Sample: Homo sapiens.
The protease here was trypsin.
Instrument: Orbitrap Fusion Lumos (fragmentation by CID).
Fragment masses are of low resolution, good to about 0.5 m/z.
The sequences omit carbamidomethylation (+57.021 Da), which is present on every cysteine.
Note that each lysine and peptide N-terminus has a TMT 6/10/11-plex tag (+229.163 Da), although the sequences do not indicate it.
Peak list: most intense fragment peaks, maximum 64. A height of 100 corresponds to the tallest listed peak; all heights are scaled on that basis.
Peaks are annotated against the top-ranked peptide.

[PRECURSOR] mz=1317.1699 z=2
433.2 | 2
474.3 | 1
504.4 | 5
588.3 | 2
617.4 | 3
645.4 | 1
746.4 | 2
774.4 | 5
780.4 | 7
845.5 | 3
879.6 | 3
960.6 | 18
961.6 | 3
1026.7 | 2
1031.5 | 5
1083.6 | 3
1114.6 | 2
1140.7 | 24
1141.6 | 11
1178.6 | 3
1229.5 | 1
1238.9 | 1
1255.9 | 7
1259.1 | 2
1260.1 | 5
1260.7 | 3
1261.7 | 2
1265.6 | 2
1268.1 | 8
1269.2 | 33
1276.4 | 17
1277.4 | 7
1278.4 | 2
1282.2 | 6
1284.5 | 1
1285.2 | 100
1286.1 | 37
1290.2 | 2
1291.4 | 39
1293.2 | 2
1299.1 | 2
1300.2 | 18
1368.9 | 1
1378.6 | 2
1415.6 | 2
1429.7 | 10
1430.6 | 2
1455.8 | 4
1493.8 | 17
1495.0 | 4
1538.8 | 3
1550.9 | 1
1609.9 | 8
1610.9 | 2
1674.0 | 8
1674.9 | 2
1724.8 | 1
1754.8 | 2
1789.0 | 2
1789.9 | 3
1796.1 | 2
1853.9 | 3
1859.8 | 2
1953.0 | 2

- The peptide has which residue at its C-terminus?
  Lysine [K].

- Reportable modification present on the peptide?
  Yes. What should be reported: oxidation on M9.

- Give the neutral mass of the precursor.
  Subtract 1.00728 from the m/z and multiply the result by 2: 2632.325 Da.

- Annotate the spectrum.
  433.2  y2
504.4  y3
774.4  b5
780.4  y5
845.5  b6
879.6  y6
960.6  b7
961.6  b7 13C
1026.7  y7
1031.5  b8
1083.6  y8
1140.7  y9
1141.6  y9 13C
1178.6  b9
1255.9  y10
1265.6  b10
1455.8  y12
1493.8  b12
1674.0  y14
1674.9  y14 13C
1754.8  b15
1789.0  y15
1789.9  y15 13C
1853.9  b16

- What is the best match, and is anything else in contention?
  IMNGEADAM(ox)SLDGGFVYIAGK
Estimated probability: 99%
Could also be: nothing close